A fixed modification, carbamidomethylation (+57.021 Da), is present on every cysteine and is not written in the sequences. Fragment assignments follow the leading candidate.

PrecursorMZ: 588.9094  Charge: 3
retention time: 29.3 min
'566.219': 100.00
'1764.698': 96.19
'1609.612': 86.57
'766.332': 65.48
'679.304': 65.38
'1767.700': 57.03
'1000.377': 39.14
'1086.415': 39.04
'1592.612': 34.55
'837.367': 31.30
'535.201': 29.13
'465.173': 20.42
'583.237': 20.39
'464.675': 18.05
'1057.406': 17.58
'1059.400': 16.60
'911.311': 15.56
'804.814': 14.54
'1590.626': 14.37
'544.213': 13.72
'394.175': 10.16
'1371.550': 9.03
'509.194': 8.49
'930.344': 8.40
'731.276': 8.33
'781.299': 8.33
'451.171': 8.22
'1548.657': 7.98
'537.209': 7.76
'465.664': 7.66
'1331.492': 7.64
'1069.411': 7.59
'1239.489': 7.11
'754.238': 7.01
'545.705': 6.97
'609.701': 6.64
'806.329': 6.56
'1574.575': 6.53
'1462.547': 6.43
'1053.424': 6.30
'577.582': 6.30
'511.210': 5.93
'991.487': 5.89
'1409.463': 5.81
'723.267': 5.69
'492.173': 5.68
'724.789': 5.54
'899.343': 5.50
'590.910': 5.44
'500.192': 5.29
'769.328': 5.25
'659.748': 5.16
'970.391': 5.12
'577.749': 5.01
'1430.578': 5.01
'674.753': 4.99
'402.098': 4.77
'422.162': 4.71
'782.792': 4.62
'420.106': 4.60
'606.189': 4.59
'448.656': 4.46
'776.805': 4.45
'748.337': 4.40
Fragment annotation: y3 +SCK 394.18, y4 +D 509.19, y5 +G 566.22, y6 +L 679.30, y7 +S 766.33, y8 +A 837.37, y13(2+) 731.28, y14(2+) +F 804.81, b10 1086.42, b13 +LGD 1371.55, y4-NH3 492.17, y7-H2O 748.34, y14-H2O 1590.63, b8-NH3 911.31, b12-NH3 1239.49, prec-NH3(3+) 583.24, prec 1764.70
Candidates, best first:
1. GVFNLQSEASLGDSCK and an iron(III) ion in place of three protons (+52.911 Da), position not fixed by the fragments: 90%
Protein's organism: Periconia digitata

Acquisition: The analysed material came from Periconia digitata. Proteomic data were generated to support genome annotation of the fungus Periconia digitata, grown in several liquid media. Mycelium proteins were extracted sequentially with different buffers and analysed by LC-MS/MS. Sample details: strain: Y3 (CNCM I-4278); material: mycelium. The proteins had been digested by trypsin. Instrument | timsTOF Pro.